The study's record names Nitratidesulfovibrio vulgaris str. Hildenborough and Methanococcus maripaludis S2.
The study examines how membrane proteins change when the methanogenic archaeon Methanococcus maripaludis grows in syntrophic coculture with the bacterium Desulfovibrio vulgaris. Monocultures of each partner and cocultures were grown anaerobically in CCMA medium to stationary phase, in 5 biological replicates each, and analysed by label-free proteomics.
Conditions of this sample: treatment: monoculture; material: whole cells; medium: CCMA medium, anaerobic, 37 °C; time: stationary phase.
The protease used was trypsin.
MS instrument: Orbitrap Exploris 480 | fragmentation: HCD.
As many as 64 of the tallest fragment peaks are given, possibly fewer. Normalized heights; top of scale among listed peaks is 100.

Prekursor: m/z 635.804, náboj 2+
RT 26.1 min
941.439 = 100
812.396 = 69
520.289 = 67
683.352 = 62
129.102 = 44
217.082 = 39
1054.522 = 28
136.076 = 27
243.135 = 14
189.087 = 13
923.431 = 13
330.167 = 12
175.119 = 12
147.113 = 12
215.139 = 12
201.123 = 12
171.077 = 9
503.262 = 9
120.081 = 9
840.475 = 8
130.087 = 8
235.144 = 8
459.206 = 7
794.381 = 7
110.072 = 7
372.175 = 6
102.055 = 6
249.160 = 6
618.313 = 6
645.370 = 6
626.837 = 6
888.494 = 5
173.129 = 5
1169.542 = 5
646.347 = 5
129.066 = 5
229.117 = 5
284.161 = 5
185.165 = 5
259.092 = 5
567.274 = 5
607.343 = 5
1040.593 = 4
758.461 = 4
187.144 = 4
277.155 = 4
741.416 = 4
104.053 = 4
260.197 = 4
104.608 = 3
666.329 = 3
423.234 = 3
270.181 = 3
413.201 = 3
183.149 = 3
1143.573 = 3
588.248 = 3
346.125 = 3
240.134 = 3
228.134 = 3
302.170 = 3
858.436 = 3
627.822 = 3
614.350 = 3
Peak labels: 175.119 (y1); 423.234 (y3); 520.289 (y4); 683.352 (y5); 812.396 (y6); 941.439 (y7); 1054.522 (y8); 1169.542 (y9); 217.082 (b2); 330.167 (b3); 459.206 (b4); 588.248 (b5); 503.262 (y4-NH3); 666.329 (y5-NH3); 794.381 (y6-H2O); 923.431 (y7-H2O); 189.087 (a2); 302.170 (a3); 201.123 (internal DI-CO); 215.139 (internal IE-CO); 229.117 (internal DI); 243.135 (internal IE); 259.092 (internal EE); 372.175 (internal IEE); 102.055 (imm(E)); 120.081 (imm(F)); 136.076 (imm(Y))
Peptide call: TDIEEYPTFR
How sure: 0.99
Mods: none
Elemental formula: C57H83N13O20
Intensity explained: 72%
Bonds covered: 8 of 9
Protein match: O-phospho-L-seryl-tRNA:Cys-tRNA synthase (MMP1240, Q6LXV6)
Organism: Methanococcus maripaludis
Order not fixed by the main ion series: T8-F9